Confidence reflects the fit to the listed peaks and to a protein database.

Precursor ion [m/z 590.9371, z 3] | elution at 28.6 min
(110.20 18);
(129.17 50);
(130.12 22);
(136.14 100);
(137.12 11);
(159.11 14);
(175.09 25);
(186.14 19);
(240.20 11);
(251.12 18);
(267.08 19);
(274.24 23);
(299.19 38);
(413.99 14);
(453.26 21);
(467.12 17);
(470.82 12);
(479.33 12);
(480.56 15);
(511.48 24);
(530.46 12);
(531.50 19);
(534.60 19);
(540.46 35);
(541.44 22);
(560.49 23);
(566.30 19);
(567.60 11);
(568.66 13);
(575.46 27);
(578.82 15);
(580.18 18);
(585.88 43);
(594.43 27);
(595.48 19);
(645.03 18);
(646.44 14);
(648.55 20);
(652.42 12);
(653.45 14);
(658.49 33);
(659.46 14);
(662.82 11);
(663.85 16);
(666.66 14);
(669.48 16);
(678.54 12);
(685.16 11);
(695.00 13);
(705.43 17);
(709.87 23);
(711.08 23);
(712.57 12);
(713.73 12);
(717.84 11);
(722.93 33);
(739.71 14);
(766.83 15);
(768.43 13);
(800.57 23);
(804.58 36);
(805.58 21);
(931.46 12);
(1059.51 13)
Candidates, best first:
1) YYEKQQMMEHEVR (confidence 99%)
Calculated mass: 1769.7865 Da; Share of listed intensity explained: 38%; Cleavages seen: 12 of 12; Neutral mass: 1769.789 Da; Order not fixed by the main ion series: none
Peaks accounted for:
175.09  y1
274.24  y2
540.46  y4
669.48  y5
800.57  y6
931.46  y7
1059.51  y8
530.46  y8++
594.43  y9++
658.49  y10++
722.93  y11++
804.58  y12++
712.57  b5
685.16  b10++
652.42  y5-NH3
566.30  b4-H2O
299.19  a2
110.20  immonium H
136.14  immonium Y

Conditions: The protease used was trypsin. Acquired on Orbitrap Fusion with HCD. Fragment masses are of low resolution, good to about 0.5 m/z.